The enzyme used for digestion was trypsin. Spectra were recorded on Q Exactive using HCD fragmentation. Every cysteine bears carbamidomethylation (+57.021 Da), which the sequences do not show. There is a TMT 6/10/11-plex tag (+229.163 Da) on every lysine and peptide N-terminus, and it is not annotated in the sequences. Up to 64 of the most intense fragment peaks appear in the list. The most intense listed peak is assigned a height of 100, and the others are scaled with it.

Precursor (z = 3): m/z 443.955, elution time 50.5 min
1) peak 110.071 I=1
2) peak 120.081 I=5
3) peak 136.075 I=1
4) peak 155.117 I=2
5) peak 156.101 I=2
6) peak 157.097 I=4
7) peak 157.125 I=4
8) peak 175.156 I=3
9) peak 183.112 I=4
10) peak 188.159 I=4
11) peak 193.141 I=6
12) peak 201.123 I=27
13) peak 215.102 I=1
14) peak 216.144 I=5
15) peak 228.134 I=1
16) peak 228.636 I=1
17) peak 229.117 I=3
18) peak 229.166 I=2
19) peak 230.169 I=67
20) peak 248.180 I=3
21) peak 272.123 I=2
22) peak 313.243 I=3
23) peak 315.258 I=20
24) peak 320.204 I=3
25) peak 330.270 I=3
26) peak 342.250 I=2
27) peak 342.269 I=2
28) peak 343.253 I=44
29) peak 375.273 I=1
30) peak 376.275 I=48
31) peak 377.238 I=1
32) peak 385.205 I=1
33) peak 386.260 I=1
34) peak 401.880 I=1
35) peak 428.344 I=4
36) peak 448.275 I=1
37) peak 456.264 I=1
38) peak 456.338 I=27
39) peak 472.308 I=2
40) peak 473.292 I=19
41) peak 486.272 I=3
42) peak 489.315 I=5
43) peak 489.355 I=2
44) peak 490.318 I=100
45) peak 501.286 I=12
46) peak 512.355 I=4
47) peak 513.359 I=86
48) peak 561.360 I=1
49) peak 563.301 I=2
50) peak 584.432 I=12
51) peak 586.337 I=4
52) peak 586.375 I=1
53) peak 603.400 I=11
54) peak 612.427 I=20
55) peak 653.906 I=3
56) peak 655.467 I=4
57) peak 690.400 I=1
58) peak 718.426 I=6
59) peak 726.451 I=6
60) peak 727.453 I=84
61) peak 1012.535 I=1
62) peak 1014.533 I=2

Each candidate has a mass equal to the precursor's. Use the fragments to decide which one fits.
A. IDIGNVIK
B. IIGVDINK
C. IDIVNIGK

B; IIGVDINK. The matched b and y ions number 3 for A, 9 for B and 2 for C.

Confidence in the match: firm
Fragment assignments:
157.097	internal-GV
201.123	internal-DI-CO
215.102	internal-VD
228.134	internal-IN
229.117	internal-DI
230.169	tag ion
272.123	internal-GVD
315.258	a1
343.253	b1
376.275	y1
385.205	internal-IGVD
428.344	a2
456.338	b2
472.308	y2-H2O
473.292	y2-NH3
490.318	y2
513.359	b3
584.432	a4
586.375	y3-NH3
603.400	y3
612.427	b4
718.426	y4
727.453	b5